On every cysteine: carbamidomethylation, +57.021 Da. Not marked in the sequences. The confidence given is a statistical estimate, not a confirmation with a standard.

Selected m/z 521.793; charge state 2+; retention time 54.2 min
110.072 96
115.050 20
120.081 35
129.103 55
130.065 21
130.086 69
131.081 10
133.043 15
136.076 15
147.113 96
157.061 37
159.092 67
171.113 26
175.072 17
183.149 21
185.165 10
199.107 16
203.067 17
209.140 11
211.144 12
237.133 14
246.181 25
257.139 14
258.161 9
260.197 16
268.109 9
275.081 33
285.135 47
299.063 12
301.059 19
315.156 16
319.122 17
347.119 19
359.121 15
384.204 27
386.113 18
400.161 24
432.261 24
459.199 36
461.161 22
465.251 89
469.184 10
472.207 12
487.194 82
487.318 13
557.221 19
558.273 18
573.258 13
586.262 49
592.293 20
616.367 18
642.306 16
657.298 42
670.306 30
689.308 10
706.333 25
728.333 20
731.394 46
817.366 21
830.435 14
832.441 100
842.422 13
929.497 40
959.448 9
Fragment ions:
| m/z | ion |
|---|---|
| 147.113 | y1 +K |
| 260.197 | y2 +L |
| 616.367 | y5 +ENL |
| 731.394 | y6 +D |
| 832.441 | y7 +T |
| 929.497 | y8 +P |
| 465.251 | y8++ |
| 211.144 | b2 +LP |
| 670.306 | b6 |
| 129.103 | y1-H2O |
| 130.086 | y1-NH3 |
| 183.149 | a2 |
| 642.306 | a6 |
| 359.121 | int DEN |
| 472.207 | int DENL |
| 557.221 | int PTDEN |
Suggested sequence: LPTDENLLK
Probability: 0.99
Mods: none | Formula: C46H79N11O16 | Theoretical neutral mass: 1041.5706 Da | Explained intensity: 36% | Bonds covered: 7 of 8 | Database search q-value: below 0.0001 | Protein match: Eukaryotic translation initiation factor 5A-2 (Q9AXQ5) | Measured neutral mass: 1041.571 Da | Residues whose order the peaks leave open: E5-N6
Another precursor seems to contribute: SDFHVAAQNCWVK, charge 3, m/z 521.25; its peaks: b2 203.067, y2 246.181, y3 432.261, b4 487.194, b5 586.262, y4 592.293, b6 657.298, y5 706.333, b7 728.333

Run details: Sample organism: Solanum lycopersicum. Recorded for this sample: strain: Micro-Tom; material: stamens from 10 mm floral buds. The proteins were cleaved with trypsin. Acquisition instrument: Q Exactive.